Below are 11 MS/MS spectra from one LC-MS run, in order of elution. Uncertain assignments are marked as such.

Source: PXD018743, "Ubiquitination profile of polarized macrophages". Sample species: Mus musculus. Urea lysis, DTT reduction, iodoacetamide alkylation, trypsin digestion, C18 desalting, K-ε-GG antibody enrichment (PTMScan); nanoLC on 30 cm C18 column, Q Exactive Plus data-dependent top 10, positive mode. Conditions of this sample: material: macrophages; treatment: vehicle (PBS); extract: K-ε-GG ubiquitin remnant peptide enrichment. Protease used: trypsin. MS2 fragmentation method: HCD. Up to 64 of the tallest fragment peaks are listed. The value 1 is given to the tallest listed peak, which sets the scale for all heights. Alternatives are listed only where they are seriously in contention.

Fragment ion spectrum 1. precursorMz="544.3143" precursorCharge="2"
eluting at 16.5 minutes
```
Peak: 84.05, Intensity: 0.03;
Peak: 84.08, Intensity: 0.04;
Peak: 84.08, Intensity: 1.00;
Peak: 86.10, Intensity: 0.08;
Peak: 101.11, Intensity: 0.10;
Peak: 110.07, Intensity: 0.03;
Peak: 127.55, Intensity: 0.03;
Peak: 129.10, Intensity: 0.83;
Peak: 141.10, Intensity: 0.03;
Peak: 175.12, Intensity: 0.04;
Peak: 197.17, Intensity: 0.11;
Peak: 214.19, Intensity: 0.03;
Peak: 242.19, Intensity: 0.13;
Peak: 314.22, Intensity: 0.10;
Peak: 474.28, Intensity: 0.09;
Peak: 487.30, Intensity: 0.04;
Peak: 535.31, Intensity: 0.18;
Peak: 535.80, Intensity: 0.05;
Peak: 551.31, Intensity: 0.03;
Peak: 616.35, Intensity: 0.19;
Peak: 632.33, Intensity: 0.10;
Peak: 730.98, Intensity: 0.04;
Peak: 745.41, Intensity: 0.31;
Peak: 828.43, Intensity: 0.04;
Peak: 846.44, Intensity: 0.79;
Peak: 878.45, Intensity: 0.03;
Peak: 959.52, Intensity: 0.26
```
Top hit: KLTEAAGK[+114.0429]R
Conf.: confident
Assignments: 175.12 = y1+ | 474.28 = y3+ | 616.35 = y5+ | 745.41 = y6+ | 846.44 = y7+ | 959.52 = y8+ | 242.19 = b2+ | 828.43 = y7-H2O+ | 101.11 = a1+ | 214.19 = a2+ | 535.31 = precursor-H2O++ | 535.80 = precursor-NH3++ | 84.05 = immonium E-H2O | 84.08 = immonium K-NH3 | 86.10 = immonium L/I

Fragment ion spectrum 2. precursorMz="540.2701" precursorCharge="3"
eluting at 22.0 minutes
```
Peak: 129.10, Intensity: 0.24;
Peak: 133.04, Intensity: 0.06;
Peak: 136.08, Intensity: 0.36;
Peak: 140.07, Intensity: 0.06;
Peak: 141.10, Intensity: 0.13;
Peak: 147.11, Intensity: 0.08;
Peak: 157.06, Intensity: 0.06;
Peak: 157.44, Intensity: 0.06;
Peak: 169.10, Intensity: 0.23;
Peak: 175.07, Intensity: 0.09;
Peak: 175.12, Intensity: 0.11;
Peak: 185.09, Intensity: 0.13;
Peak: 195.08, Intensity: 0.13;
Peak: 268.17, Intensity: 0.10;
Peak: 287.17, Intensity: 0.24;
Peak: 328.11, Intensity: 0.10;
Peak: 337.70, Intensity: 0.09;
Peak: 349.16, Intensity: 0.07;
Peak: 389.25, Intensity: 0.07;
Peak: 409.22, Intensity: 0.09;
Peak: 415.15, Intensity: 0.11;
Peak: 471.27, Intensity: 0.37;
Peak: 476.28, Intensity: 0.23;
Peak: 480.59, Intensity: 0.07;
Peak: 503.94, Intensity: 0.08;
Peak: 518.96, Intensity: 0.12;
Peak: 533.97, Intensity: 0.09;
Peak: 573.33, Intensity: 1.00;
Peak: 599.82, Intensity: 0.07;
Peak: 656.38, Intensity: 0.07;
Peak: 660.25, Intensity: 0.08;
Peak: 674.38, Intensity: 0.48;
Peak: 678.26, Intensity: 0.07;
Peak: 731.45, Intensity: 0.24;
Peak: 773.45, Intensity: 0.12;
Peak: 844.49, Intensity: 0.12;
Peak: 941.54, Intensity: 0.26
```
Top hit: ETDSSSAPAVTPSK[+114.0429]K
Conf.: confident
Assignments: 147.11 = y1+ | 389.25 = y2+ | 476.28 = y3+ | 573.33 = y4+ | 287.17 = y4++ | 674.38 = y5+ | 337.70 = y5++ | 773.45 = y6+ | 844.49 = y7+ | 941.54 = y8+ | 471.27 = y8++ | 678.26 = b7+ | 129.10 = y1-H2O+ | 328.11 = b3-H2O+ | 415.15 = b4-H2O+ | 660.25 = b7-H2O+ | 141.10 = AP-CO internal | 157.06 = SS-H2O internal | 169.10 = AP internal | 175.07 = SS internal | 185.09 = PS internal | 268.17 = PAV internal

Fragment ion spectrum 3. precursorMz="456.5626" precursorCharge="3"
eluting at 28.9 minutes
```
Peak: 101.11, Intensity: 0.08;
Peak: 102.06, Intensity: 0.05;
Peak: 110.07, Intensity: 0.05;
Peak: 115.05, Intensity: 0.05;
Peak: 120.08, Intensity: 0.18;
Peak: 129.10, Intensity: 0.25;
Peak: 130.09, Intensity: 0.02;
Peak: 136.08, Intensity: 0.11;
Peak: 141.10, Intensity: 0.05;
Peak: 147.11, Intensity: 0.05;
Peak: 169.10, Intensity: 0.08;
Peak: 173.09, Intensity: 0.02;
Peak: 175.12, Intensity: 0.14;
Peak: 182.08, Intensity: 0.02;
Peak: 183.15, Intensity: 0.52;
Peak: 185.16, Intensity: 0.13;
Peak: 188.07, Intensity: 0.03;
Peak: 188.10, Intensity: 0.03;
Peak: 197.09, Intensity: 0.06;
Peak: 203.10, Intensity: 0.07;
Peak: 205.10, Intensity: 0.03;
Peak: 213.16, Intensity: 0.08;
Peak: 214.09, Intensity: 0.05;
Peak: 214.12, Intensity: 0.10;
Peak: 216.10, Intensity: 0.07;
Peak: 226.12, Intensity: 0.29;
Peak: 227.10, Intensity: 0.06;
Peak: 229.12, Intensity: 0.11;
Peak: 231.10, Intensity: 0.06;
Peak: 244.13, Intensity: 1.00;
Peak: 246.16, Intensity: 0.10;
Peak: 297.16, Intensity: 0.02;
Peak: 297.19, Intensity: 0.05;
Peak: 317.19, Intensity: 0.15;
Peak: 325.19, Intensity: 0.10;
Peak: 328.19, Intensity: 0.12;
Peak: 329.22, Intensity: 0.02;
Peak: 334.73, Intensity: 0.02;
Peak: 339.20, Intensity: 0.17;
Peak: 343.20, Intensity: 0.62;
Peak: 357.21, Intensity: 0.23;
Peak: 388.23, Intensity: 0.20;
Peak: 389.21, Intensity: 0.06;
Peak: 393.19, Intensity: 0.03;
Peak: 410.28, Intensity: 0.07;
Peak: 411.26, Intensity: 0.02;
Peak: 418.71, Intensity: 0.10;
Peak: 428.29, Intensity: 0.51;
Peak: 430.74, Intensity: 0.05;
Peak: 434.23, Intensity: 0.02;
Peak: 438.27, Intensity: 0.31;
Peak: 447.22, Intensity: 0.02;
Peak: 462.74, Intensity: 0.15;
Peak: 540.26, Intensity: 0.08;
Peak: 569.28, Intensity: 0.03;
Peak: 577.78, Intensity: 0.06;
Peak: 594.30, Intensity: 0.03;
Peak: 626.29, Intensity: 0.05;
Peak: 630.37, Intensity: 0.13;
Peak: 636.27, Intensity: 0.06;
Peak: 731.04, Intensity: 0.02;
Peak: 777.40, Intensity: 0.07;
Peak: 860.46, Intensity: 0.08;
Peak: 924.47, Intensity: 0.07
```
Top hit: VNTEFM[+15.9949]K[+114.0429]AAAR
Conf.: confident
Assignments: 175.12 = y1+ | 246.16 = y2+ | 317.19 = y3+ | 388.23 = y4+ | 630.37 = y5+ | 777.40 = y6+ | 389.21 = y6++ | 924.47 = y7+ | 462.74 = y7++ | 577.78 = y9++ | 214.12 = b2+ | 430.74 = y7-CH4SO++ | 569.28 = y9-NH3++ | 626.29 = y10-NH3++ | 197.09 = b2-NH3+ | 297.16 = b3-H2O+ | 102.06 = immonium E | 120.08 = immonium F

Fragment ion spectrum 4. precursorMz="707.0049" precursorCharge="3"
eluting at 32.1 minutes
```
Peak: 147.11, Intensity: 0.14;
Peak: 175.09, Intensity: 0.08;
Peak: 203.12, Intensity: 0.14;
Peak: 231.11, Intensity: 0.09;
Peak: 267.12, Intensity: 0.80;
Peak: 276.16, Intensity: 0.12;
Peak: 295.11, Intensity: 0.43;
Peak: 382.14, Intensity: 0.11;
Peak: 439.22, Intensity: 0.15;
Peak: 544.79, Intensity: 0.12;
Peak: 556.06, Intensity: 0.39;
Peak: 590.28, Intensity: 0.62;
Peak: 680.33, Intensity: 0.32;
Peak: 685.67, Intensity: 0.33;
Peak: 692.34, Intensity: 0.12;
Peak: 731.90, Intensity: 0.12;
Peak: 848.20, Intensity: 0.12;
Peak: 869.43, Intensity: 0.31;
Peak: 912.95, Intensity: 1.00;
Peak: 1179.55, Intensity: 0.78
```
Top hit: M[+15.9949]FSSK[+114.0429]TKPADEQSIYEK
Conf.: tentative
Lower-ranked matches: M[+15.9949]FSSKTK[+114.0429]PADEQSIYEK [tentative]
Assignments (best match): 147.11 = y1+ | 276.16 = y2+ | 439.22 = y3+ | 1179.55 = y10+ | 590.28 = y10++ | 869.43 = y14++ | 912.95 = y15++ | 295.11 = b2+ | 382.14 = b3+ | 231.11 = b2-CH4SO+ | 267.12 = a2+ | 685.67 = precursor-CH4SO+++

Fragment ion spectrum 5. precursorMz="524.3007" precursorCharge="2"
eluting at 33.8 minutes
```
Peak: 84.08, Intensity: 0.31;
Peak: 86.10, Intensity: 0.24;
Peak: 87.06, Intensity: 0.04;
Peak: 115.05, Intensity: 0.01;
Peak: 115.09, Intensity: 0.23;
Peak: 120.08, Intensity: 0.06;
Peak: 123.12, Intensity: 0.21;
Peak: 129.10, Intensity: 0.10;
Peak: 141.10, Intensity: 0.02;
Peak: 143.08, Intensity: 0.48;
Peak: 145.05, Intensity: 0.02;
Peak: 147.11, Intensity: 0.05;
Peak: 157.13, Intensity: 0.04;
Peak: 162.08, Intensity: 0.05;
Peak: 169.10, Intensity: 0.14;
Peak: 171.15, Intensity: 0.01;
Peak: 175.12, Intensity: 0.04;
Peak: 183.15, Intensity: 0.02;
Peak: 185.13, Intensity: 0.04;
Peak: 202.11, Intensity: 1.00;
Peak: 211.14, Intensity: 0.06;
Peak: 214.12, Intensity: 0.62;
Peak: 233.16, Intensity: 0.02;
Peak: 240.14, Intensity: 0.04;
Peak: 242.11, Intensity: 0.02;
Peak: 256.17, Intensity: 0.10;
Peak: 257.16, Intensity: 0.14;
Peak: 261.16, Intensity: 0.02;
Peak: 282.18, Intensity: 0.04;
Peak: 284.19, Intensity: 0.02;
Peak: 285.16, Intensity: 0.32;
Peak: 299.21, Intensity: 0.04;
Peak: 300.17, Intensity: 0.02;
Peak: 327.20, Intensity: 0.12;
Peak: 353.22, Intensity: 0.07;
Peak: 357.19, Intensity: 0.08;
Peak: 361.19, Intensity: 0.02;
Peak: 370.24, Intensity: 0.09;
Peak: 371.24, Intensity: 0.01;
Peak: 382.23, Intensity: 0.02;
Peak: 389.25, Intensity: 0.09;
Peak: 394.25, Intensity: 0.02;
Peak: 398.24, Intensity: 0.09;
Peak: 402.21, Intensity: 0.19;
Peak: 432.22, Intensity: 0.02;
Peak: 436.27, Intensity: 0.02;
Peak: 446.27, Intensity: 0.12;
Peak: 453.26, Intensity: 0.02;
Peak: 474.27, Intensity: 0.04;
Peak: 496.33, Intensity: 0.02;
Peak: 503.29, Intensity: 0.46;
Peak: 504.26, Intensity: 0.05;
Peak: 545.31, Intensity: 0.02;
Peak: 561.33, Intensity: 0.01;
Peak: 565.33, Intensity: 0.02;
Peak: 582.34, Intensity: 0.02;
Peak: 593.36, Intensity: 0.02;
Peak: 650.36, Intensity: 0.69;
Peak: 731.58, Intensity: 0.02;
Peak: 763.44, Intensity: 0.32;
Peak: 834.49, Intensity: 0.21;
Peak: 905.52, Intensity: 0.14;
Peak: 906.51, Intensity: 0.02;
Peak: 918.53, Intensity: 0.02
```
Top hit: AAAALFGGK[+114.0429]K
Conf.: confident
Assignments: 147.11 = y1+ | 389.25 = y2+ | 446.27 = y3+ | 503.29 = y4+ | 650.36 = y5+ | 763.44 = y6+ | 382.23 = y6++ | 834.49 = y7+ | 905.52 = y8+ | 453.26 = y8++ | 143.08 = b2+ | 214.12 = b3+ | 285.16 = b4+ | 398.24 = b5+ | 545.31 = b6+ | 129.10 = y1-H2O+ | 371.24 = y2-H2O+ | 115.09 = a2+ | 257.16 = a4+ | 370.24 = a5+ | 87.06 = GG-CO internal | 115.05 = GG internal | 157.13 = AL-CO internal | 185.13 = AL internal | 233.16 = LF-CO internal | 256.17 = AAL internal | 261.16 = LF internal | 300.17 = GK[+114.0429] internal | 327.20 = AAAL internal | 357.19 = GGK[+114.0429] internal | 504.26 = FGGK[+114.0429] internal | 84.08 = immonium K-NH3 | 86.10 = immonium L/I | 120.08 = immonium F

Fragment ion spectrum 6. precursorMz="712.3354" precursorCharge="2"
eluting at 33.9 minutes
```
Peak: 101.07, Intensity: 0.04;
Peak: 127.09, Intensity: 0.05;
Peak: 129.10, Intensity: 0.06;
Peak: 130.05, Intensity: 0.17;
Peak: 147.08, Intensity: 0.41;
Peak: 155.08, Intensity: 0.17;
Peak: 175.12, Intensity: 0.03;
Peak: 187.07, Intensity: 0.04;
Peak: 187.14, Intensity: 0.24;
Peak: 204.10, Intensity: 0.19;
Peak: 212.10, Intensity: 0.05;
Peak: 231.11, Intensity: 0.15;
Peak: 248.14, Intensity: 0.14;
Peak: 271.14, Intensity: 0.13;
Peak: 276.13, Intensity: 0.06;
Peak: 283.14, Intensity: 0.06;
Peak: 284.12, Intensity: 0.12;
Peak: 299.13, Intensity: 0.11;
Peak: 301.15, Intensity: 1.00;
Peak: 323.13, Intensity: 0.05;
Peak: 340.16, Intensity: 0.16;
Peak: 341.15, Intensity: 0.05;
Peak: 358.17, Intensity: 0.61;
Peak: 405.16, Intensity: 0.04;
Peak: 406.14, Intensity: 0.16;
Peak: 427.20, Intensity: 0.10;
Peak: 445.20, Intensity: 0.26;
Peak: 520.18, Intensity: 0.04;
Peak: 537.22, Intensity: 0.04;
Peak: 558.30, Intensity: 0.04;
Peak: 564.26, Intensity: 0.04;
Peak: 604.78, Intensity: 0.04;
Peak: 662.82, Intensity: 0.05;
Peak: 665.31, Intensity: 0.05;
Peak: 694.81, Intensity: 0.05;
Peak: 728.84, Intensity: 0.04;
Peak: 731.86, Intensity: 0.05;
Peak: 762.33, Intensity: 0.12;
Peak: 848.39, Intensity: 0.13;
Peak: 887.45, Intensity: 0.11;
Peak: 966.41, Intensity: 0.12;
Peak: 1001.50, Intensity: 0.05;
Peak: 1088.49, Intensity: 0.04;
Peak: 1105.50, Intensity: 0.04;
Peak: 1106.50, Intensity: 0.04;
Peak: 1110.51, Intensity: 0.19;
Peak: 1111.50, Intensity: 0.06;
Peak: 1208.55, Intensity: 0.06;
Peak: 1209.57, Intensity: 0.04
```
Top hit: QFM[+15.9949]NK[+114.0429]SLSGPGQ
Conf.: confident
Assignments: 147.08 = y1+ | 204.10 = y2+ | 301.15 = y3+ | 358.17 = y4+ | 445.20 = y5+ | 887.45 = y8+ | 1001.50 = y9+ | 276.13 = b2+ | 537.22 = b4+ | 130.05 = y1-NH3+ | 187.07 = y2-NH3+ | 283.14 = y3-H2O+ | 284.12 = y3-NH3+ | 340.16 = y4-H2O+ | 341.15 = y4-NH3+ | 427.20 = y5-H2O+ | 405.16 = b3-H2O+ | 406.14 = b3-NH3+ | 520.18 = b4-NH3+ | 762.33 = b5-NH3+ | 1105.50 = b9-H2O+ | 101.07 = a1+ | 248.14 = a2+ | 127.09 = GP-CO internal | 155.08 = GP internal | 212.10 = GPG internal | 299.13 = SGPG internal | 1106.50 = b9-H2O+ isotope

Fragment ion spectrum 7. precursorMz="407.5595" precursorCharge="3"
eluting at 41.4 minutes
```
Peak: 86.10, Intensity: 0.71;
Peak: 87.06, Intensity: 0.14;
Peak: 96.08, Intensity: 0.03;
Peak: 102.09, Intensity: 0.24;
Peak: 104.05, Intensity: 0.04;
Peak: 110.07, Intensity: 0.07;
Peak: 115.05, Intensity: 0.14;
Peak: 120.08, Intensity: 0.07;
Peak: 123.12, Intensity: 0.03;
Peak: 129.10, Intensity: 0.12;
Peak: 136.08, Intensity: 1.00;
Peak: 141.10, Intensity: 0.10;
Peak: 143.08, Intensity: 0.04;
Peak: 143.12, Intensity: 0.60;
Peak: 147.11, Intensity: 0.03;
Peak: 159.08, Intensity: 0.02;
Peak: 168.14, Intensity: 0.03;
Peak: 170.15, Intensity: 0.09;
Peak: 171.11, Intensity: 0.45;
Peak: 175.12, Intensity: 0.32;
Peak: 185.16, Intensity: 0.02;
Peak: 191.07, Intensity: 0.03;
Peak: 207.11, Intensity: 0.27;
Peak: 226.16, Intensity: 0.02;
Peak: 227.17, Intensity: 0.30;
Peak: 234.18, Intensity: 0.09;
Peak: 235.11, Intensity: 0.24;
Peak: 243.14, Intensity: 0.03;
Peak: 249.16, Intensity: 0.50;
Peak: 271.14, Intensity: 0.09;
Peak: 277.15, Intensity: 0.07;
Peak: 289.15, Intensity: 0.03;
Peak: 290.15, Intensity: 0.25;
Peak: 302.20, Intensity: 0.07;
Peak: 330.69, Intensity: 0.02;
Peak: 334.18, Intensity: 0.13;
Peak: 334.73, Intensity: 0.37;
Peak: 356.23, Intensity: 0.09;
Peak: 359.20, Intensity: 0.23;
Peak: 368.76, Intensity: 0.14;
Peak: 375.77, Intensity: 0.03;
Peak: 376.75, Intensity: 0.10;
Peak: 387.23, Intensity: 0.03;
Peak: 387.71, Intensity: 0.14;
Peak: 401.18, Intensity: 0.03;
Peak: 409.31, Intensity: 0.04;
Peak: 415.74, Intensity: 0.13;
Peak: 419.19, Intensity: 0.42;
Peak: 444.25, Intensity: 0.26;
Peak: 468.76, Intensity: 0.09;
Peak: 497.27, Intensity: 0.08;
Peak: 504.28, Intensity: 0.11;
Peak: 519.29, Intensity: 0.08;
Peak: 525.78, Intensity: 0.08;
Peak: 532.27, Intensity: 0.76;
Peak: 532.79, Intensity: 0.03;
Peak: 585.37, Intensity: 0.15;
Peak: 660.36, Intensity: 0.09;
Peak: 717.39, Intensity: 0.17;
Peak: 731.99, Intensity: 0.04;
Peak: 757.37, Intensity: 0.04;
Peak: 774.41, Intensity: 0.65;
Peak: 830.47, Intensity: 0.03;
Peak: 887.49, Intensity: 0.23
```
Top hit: VAYIK[+114.0429]LEDR
Conf.: confident
Assignments: 175.12 = y1+ | 290.15 = y2+ | 419.19 = y3+ | 532.27 = y4+ | 774.41 = y5+ | 387.71 = y5++ | 887.49 = y6+ | 444.25 = y6++ | 525.78 = y7++ | 171.11 = b2+ | 334.18 = b3+ | 401.18 = y3-H2O+ | 143.12 = a2+ | 207.11 = AY-CO internal | 235.11 = AY internal | 249.16 = YI-CO internal | 277.15 = YI internal | 356.23 = IK[+114.0429] internal | 519.29 = YIK[+114.0429] internal | 86.10 = immonium L/I | 136.08 = immonium Y

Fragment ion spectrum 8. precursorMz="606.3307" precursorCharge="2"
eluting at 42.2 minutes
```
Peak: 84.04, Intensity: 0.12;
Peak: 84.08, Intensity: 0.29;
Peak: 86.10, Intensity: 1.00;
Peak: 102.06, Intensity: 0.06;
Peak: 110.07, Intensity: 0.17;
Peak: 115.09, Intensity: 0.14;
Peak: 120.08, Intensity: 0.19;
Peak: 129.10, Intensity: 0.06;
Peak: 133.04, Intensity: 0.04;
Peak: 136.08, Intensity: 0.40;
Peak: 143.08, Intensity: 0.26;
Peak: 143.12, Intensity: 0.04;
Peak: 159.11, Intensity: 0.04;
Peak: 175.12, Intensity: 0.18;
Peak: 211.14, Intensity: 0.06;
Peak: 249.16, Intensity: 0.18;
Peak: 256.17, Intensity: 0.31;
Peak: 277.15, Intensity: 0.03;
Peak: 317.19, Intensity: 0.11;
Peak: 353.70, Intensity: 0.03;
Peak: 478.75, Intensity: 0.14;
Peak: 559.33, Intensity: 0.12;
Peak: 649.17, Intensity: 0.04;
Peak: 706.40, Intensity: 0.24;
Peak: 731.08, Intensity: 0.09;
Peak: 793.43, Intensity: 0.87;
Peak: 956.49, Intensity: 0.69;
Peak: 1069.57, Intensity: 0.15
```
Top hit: AALYSFK[+114.0429]AAR
Conf.: confident
Assignments: 175.12 = y1+ | 317.19 = y3+ | 559.33 = y4+ | 706.40 = y5+ | 353.70 = y5++ | 793.43 = y6+ | 956.49 = y7+ | 478.75 = y7++ | 1069.57 = y8+ | 143.08 = b2+ | 256.17 = b3+ | 115.09 = a2+ | 249.16 = LY-CO internal | 277.15 = LY internal | 86.10 = immonium L/I | 120.08 = immonium F | 136.08 = immonium Y

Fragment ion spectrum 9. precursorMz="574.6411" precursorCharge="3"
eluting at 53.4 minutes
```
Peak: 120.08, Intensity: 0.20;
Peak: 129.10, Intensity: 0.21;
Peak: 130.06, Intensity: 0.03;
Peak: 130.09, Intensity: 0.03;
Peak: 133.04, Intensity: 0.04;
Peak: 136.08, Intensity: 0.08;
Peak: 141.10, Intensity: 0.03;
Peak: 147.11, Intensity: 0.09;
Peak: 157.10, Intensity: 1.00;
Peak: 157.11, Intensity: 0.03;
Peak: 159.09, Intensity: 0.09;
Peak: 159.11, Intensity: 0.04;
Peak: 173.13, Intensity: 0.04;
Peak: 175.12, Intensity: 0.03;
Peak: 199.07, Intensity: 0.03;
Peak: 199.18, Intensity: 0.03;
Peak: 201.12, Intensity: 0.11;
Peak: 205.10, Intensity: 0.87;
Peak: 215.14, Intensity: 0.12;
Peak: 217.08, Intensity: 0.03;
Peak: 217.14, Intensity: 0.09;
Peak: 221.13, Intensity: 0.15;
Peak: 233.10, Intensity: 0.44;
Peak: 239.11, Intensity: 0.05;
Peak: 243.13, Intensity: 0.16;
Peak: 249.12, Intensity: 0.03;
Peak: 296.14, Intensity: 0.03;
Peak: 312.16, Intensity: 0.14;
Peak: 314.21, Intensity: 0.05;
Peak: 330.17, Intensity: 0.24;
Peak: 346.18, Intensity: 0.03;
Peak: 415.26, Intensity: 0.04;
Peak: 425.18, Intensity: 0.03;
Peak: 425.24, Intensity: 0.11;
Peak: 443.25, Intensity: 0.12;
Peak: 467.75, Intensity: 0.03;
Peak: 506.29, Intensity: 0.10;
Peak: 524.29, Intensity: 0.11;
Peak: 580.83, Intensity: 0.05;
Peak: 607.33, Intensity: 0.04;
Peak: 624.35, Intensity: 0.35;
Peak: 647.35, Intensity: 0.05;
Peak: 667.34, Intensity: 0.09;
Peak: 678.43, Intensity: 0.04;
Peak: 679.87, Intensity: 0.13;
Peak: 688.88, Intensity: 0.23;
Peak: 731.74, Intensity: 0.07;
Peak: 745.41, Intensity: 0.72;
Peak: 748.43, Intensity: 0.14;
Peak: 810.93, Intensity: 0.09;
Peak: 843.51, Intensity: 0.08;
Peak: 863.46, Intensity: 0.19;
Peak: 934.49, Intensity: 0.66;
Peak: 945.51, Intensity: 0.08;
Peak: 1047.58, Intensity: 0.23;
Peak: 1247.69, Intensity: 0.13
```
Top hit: TMLESLIADK[+114.0429]SGSKK
Conf.: fairly confident
Assignments: 147.11 = y1+ | 506.29 = y5+ | 748.43 = y6+ | 863.46 = y7+ | 934.49 = y8+ | 467.75 = y8++ | 1047.58 = y9+ | 524.29 = y9++ | 580.83 = y10++ | 1247.69 = y11+ | 624.35 = y11++ | 688.88 = y12++ | 745.41 = y13++ | 810.93 = y14++ | 233.10 = b2+ | 346.18 = b3+ | 129.10 = y1-H2O+ | 130.09 = y1-NH3+ | 679.87 = y12-H2O++ | 205.10 = a2+ | 173.13 = SL-CO internal | 199.07 = ES-H2O internal | 201.12 = SL internal | 215.14 = LE-CO internal | 217.08 = ES internal | 243.13 = LE internal | 312.16 = LES-H2O internal | 314.21 = SLI internal | 330.17 = LES internal | 443.25 = LESL internal

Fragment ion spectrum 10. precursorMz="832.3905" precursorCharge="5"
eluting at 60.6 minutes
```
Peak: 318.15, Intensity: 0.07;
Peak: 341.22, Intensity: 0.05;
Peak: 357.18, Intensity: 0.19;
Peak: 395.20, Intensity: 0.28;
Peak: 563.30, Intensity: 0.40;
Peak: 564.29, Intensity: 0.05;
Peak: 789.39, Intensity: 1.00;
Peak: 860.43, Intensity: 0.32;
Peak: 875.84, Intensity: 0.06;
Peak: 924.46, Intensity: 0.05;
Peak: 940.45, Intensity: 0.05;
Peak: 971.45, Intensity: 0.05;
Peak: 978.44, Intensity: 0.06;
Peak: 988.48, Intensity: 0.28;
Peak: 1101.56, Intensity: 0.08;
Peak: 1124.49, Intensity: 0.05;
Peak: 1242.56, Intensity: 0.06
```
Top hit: IENPGYLTSPGYPHSYHPSEK[+114.0429]C[+57.0215]EWLIQAPEPYQR
Conf.: tentative
Assignments: 563.30 = y4+ | 789.39 = y6+ | 395.20 = y6++ | 860.43 = y7+ | 988.48 = y8+ | 357.18 = b3+ | 318.15 = PGY internal

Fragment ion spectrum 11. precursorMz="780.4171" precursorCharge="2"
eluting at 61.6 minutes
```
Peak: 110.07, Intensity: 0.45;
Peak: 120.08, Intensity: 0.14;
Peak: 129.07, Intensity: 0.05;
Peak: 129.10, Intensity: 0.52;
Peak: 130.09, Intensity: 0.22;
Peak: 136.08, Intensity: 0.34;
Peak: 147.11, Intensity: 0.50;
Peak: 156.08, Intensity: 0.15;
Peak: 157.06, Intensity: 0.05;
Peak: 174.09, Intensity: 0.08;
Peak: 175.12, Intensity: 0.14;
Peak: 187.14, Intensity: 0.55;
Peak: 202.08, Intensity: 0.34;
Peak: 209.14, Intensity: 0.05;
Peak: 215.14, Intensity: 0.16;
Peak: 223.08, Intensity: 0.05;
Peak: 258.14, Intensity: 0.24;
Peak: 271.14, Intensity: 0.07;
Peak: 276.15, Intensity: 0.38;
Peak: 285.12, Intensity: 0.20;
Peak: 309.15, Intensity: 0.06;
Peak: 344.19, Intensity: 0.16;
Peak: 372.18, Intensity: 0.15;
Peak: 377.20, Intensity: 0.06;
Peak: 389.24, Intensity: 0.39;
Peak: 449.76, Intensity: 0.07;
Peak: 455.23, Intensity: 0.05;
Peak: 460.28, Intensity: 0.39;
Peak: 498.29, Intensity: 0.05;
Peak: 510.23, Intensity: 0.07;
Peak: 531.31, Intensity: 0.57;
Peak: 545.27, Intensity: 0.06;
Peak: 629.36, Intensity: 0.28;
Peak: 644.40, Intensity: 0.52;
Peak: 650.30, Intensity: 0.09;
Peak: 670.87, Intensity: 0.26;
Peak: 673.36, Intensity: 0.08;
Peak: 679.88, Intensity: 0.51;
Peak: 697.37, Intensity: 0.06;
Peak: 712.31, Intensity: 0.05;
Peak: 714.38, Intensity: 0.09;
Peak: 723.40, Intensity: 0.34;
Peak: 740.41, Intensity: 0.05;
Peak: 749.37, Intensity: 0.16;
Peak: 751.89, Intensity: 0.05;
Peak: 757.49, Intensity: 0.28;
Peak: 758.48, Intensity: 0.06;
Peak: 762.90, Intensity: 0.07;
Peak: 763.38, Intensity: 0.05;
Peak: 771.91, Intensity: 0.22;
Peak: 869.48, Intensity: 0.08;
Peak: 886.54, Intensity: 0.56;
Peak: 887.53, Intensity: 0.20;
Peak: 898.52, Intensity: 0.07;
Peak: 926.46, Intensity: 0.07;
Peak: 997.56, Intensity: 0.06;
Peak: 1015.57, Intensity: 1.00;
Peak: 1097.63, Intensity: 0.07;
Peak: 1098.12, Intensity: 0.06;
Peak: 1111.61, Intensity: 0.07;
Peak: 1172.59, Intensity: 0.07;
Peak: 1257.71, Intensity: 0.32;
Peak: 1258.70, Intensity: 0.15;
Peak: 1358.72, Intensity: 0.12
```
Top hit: NSTK[+114.0429]EEILAALEK
Conf.: confident
Assignments: 147.11 = y1+ | 276.15 = y2+ | 389.24 = y3+ | 460.28 = y4+ | 531.31 = y5+ | 644.40 = y6+ | 757.49 = y7+ | 886.54 = y8+ | 1015.57 = y9+ | 1257.71 = y10+ | 629.36 = y10++ | 679.88 = y11++ | 723.40 = y12++ | 202.08 = b2+ | 545.27 = b4+ | 129.10 = y1-H2O+ | 130.09 = y1-NH3+ | 258.14 = y2-H2O+ | 869.48 = y8-NH3+ | 997.56 = y9-H2O+ | 670.87 = y11-H2O++ | 714.38 = y12-H2O++ | 285.12 = b3-H2O+ | 174.09 = a2+ | 771.91 = precursor-NH3++ | 344.19 = TK[+114.0429] internal